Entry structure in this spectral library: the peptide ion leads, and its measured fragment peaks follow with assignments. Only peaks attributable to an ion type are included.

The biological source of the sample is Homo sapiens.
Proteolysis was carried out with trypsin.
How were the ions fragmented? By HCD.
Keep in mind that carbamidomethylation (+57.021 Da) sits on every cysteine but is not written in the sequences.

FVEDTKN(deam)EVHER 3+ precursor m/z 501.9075
102.055: 10 (immonium E) | 110.071: 28 (immonium H) | 120.081: 100 (immonium F) | 175.119: 20 (y1) | 189.087: 4 (DT-CO internal) | 199.071: 5 (DT-H2O internal)
201.123: 10 (VE-CO internal) | 217.082: 7 (DT internal) | 219.149: 57 (a2) | 227.067: 4 (ED-H2O internal) | 229.117: 4 (VE internal) | 230.150: 10 (TK internal)
245.076: 8 (ED internal) | 247.144: 8 (b2) | 304.161: 8 (y2) | 441.220: 15 (y3) | 456.730: 6 (y7++) | 507.255: 9 (y8++)
540.289: 15 (y4) | 564.768: 5 (y9++) | 620.283: 8 (y10-H2O++) | 629.288: 7 (y10++) | 669.330: 24 (y5) | 767.332: 7 (y6-NH3)
784.357: 63 (y6) | 912.454: 7 (y7)
Match confidence: 0.99

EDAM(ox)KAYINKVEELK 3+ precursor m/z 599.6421
102.055: 30 (a1) | 129.102: 98 (y1-H2O) | 130.086: 33 (y1-NH3) | 136.076: 76 (immonium Y) | 147.113: 72 (y1) | 217.082: 25 (a2)
227.067: 20 (b2-H2O) | 245.077: 32 (b2) | 260.198: 66 (y2) | 276.139: 20 (M(ox)K internal) | 358.163: 19 (VEE internal) | 430.252: 19 (y7++)
518.285: 61 (y4) | 578.315: 22 (precursor-CH4SO+++) | 578.648: 27 (precursor-CH4SO+++ 13C) | 593.636: 44 (precursor-H2O+++) | 593.972: 100 (precursor-NH3+++) | 617.352: 81 (y5)
644.272: 27 (b6-H2O) | 659.382: 17 (y11-NH3++) | 662.287: 19 (b6) | 667.886: 55 (y11++) | 745.445: 42 (y6) | 776.930: 20 (y13++)
807.342: 29 (b7-H2O) | 825.355: 16 (b7) | 859.492: 60 (y7) | 920.427: 14 (b8-H2O) | 1206.693: 20 (y10)
Match confidence: 0.99